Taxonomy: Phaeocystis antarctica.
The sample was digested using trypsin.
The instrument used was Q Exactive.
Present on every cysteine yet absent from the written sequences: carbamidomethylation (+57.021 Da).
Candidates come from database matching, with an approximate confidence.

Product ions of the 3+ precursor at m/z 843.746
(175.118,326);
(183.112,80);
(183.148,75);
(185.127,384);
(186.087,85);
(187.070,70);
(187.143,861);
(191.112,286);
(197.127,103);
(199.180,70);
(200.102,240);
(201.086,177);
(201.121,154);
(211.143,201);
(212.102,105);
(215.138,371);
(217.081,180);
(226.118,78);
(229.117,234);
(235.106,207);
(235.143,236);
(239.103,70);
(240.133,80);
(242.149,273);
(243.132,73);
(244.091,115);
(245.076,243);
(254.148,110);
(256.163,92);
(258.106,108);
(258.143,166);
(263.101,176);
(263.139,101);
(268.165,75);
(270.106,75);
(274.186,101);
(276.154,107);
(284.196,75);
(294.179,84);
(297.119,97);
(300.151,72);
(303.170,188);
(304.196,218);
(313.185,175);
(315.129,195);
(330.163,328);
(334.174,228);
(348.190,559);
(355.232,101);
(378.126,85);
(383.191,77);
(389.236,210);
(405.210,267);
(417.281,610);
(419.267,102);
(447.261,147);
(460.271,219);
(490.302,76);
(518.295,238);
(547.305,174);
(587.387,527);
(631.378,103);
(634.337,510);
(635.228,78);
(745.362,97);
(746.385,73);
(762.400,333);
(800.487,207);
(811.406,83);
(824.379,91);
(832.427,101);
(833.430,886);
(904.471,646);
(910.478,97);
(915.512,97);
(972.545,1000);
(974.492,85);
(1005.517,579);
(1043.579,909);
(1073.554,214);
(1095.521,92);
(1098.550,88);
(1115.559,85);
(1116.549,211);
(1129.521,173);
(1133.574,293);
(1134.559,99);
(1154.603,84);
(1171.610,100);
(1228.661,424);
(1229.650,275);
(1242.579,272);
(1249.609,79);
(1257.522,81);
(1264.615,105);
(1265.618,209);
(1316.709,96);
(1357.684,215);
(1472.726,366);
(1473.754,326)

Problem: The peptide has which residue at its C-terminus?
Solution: K, lysine.

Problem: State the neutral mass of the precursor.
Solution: Mass (neutral) 2528.216 Da, computed as (m/z − 1.00728) × 3.

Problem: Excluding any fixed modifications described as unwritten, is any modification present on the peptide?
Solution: No, none.

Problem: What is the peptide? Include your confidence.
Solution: LAYVALDFDQEMQTAAQSSALEK, 0.99

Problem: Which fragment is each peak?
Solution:
ion	m/z
y2+ +EK	276.154
y3+ +L	389.236
y4+ +A	460.271
y5+ +S	547.305
y6+ +S	634.337
y7+ +Q	762.400
y8+ +A	833.430
y9+ +A	904.471
y10+ +T	1005.517
y11+ +Q	1133.574
y12+ +M	1264.615
b2+ +LA	185.127
b3+ +Y	348.190
b4+ +V	447.261
b5+ +A	518.295
b6+ +L	631.378
y2-H2O+	258.143
y7-NH3+	745.362
y11-H2O+	1115.559
y11-NH3+	1116.549
a5+	490.302
int. VAL	284.196
int. AYV	334.174
int. DFD	378.126
int. AYVA	405.210

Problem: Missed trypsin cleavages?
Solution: Missed cleavages: none.

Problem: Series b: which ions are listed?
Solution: b2, b3, b4, b5 and b6.

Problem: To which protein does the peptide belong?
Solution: Actin (PANT1444_LOCUS18605, A0A6T7U5C1), residues 217 to 239.